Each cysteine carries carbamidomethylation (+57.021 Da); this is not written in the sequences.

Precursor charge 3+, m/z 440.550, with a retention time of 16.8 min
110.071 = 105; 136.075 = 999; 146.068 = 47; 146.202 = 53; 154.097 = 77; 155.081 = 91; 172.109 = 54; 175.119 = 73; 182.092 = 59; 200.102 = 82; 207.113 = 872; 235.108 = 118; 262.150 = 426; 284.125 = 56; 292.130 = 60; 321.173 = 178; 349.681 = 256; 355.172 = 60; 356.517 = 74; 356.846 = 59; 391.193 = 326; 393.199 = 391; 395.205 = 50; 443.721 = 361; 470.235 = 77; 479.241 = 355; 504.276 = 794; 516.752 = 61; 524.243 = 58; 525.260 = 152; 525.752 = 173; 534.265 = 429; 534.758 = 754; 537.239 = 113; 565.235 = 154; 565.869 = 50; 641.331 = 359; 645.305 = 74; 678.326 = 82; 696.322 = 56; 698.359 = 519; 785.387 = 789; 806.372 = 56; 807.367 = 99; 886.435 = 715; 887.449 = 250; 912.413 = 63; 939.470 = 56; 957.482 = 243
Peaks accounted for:
175.119 → y1
262.150 → y2
391.193 → y3
504.276 → y4
641.331 → y5
321.173 → y5²⁺
698.359 → y6
349.681 → y6²⁺
785.387 → y7
393.199 → y7²⁺
886.435 → y8
443.721 → y8²⁺
957.482 → y9
479.241 → y9²⁺
235.108 → b2
939.470 → y9-H2O
470.235 → y9-H2O²⁺
534.265 → y10-H2O²⁺
534.758 → y10-NH3²⁺
912.413 → b9-NH3
207.113 → a2
172.109 → internal QA-CO
200.102 → internal QA
292.130 → internal YQ
395.205 → internal SGHL
110.071 → Imm-H
136.075 → Imm-Y
Candidate: AYQATSGHLESR [99%]
Mods: none | Molecular formula: C55H86N18O20 | Bonds covered: 10 of 11 | Stretches of unproven order: A1-Y2

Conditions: organism=Rattus norvegicus. Proteins were subjected to digestion with trypsin. Instrument and fragmentation method: Orbitrap Exploris 480, HCD.